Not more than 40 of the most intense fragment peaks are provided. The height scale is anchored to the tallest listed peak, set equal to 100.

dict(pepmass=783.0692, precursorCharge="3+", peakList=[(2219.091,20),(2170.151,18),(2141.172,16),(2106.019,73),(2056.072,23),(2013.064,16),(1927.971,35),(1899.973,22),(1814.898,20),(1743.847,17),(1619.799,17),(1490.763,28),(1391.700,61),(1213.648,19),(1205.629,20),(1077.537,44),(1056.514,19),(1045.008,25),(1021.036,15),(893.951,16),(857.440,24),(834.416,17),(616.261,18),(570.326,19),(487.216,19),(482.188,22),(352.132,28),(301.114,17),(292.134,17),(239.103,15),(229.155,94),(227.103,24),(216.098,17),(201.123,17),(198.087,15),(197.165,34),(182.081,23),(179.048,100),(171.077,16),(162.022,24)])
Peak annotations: y1 = 179.048 | y2 = 292.134 | y7 = 834.416 | y9 = 1077.537 | y10 = 1205.629 | y12 = 1391.700 | y13 = 1490.763 | y14 = 1619.799 | y20 = 2106.019 | y21 = 2219.091 | b9 = 857.440 | b20 = 2056.072 | y20-NH3 2+ = 1045.008 | int(VT) = 201.123
Hits:
- KIGGGSEVEVGEKKDRVTDALC(+57.02), very likely, 90%
Mods: carbamidomethylation on C22
Elemental formula: C97H167N29O36S
Precursor error: +0.4 ppm
Matched intensity: 45%
Backbone bonds with an ion: 10 of 21
Measured neutral mass: 2346.186 Da
Specificity: one end was not made by the enzyme

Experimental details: This one is from Caenorhabditis elegans. The sample: strain: syp-4::ha(ie29); gfp::cosa-1(meIs8); genotype: HA-tagged SYP-4, GFP-tagged COSA-1; material: meiotic nuclei from germline; time: young adult (48 hours after L1); medium: peptone-enriched nematode growth medium with E. coli OP50; treatment: bait: anti-HA antibody (SYP-4::HA); extract: anti-HA immunoprecipitation, in-gel digestion. Protease for the digest: chymotrypsin.